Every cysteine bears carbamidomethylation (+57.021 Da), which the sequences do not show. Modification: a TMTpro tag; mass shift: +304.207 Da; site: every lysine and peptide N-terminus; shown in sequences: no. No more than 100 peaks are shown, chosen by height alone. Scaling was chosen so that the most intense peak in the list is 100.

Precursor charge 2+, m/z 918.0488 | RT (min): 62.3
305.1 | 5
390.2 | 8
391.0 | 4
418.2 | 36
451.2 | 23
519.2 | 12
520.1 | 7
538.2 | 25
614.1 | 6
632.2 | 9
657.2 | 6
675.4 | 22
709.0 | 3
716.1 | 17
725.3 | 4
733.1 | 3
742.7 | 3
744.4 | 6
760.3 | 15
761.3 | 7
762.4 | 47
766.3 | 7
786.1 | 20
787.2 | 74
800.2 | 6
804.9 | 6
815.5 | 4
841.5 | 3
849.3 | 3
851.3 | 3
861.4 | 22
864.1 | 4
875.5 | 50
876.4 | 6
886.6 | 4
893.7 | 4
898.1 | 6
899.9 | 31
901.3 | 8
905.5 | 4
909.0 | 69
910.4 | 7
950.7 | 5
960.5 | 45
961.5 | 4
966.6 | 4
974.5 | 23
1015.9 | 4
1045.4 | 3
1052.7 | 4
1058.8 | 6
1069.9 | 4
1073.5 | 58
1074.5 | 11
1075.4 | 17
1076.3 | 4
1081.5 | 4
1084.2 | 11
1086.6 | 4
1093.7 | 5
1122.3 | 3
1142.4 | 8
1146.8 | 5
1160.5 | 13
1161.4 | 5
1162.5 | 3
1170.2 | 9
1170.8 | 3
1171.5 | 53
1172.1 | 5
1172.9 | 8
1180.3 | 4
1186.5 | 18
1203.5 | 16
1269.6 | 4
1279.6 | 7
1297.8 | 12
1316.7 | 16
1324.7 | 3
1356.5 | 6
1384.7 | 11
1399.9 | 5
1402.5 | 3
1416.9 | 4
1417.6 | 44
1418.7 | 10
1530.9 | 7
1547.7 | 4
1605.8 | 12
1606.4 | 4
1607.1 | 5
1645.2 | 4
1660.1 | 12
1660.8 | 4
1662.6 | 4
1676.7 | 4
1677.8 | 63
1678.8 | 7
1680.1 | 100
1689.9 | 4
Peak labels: [(451.2, "y1"), (538.2, "y2"), (675.4, "y3"), (762.4, "y4"), (861.4, "y5"), (960.5, "y6"), (1075.4, "y7"), (1203.5, "y8"), (1316.7, "y9"), (1417.6, "y10"), (418.2, "b1"), (519.2, "b2"), (632.2, "b3"), (760.3, "b4"), (875.5, "b5"), (974.5, "b6"), (1073.5, "b7"), (1160.5, "b8"), (1297.8, "b9"), (1384.7, "b10"), (744.4, "y4-H2O"), (1186.5, "y8-NH3"), (1279.6, "b9-H2O"), (390.2, "a1"), (909.0, "precursor-H2O 2+"), (761.3, "b4 isotope"), (876.4, "b5 isotope"), (961.5, "y6 isotope"), (1074.5, "b7 isotope"), (1076.3, "y7 isotope"), (1161.4, "b8 isotope"), (1418.7, "y10 isotope")]
Candidate: ITLQDVVSHSK
Chance of being right: 99%
Also possible: n/a
PTMs: only the fixed ones
Formula: C69[13C]14H141N17[15N]4O24
Theoretical neutral mass: 1834.0809 Da
Precursor mass error: +1.1 ppm
Matched intensity: 50%
Bonds covered: 10 of 10
Protein: Ras GTPase-activating-like protein IQGAP1 (IQGAP1, P46940)
Species: Homo sapiens
Order not shown by the fragments: none

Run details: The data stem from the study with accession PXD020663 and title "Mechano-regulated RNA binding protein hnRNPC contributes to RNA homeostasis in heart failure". Species of origin: Homo sapiens. The study asks how extracellular matrix remodelling in heart failure changes the RNA-binding protein hnRNPC, its localisation to the sarcomeric Z-disk, and alternative splicing. The proteomics part uses hnRNPC immunoprecipitation and TMT-labelled quantitative proteomics. Proteolytic enzyme: trypsin. The instrument was Orbitrap Fusion Lumos, and the fragmentation method was CID. Fragment masses are of low resolution, good to about 0.5 m/z.